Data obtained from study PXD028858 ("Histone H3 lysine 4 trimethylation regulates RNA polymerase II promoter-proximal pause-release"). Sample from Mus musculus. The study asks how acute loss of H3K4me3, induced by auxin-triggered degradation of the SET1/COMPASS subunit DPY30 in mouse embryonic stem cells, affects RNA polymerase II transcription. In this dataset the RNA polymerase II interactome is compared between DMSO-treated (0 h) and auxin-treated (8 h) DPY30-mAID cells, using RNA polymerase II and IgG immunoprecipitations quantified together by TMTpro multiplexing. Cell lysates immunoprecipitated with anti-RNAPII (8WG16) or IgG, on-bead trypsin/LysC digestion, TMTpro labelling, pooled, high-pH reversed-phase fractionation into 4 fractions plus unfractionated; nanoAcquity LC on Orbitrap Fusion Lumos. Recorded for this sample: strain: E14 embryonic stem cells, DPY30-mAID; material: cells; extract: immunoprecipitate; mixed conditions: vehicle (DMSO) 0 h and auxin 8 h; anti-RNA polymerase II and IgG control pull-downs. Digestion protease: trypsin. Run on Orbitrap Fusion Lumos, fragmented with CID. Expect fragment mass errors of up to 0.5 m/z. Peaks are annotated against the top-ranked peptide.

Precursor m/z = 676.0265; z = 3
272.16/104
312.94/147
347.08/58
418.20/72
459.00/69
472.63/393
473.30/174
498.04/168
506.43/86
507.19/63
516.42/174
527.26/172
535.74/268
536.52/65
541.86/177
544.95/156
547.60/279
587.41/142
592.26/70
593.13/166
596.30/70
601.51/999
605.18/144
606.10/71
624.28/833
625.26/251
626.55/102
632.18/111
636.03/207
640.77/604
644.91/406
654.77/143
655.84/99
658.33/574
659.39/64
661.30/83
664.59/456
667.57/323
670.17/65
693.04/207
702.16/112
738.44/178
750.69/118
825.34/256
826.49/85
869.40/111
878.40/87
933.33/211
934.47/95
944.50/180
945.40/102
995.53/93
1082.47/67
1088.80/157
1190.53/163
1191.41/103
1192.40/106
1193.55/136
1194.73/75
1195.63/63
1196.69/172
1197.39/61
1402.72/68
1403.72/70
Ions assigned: 272.16: y2 +PR; 527.26: y5 +PGT; 624.28: y6 +P; 312.94: y6(2+); 738.44: y7 +N; 825.34: y8 +S; 995.53: y10 +GI; 498.04: y10(2+); 1082.47: y11 +S; 541.86: y11(2+); 944.50: b6; 516.42: b7(2+) +S; 544.95: b8(2+) +G; 601.51: b9(2+) +I; 644.91: b10(2+) +S; 1402.72: b11 +N; 702.16: b11(2+); 750.69: b12(2+) +P; 878.40: b15(2+) +PGT; 535.74: b8-H2O(2+); 592.26: b9-H2O(2+); 636.03: b10-H2O(2+); 693.04: b11-H2O(2+); 670.17: precursor-H2O(3+); 625.26: y6+i; 826.49: y8+i; 945.40: b6+i; 1403.72: b11+i
Assignment: (+304.21)-NSPNNISGISNPPGTPR [firm, 99%]
Modifications: a TMTpro tag on the N-terminus
Molecular formula: C79[13C]7H141N25[15N]2O29
Backbone bonds with an ion: 8 of 16
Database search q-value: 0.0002
Source protein: Single-stranded DNA-binding protein 3 (Ssbp3, Q9D032)
Taxon: Mus musculus
Precursor neutral mass: 2025.058 Da